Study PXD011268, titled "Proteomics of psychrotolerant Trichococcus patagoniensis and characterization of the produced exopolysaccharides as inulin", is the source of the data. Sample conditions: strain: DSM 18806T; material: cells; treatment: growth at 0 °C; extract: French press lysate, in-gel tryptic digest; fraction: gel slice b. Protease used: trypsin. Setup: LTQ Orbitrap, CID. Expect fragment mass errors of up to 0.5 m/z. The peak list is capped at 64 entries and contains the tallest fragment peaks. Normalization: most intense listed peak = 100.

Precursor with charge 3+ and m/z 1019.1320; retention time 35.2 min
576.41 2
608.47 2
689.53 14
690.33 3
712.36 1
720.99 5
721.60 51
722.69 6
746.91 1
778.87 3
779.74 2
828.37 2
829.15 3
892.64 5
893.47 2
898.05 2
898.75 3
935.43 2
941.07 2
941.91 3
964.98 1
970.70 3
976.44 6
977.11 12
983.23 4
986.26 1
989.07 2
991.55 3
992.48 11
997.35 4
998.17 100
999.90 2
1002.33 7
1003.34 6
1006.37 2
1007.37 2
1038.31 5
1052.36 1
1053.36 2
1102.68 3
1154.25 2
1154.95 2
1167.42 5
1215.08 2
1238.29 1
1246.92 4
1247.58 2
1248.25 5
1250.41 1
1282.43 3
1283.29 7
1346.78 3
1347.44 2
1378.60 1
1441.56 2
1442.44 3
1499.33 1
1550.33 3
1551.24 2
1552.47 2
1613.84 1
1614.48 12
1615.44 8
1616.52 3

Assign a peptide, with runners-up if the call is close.
M[Oxidation]SEQAC[Carbamidomethyl]EEAGYKVDPEVSM[Oxidation]IFRQYR
Chance of being right: 0.99

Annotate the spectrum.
{"y11++": 721.60, "y12++": 778.87, "y13++": 828.37, "b17++": 970.70, "y17++": 1038.31, "y18++": 1102.68, "y22++": 1346.78, "b14": 1614.48, "b14 M+1": 1615.44}

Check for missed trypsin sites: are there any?
Count: 2. Location: after K12 and R22.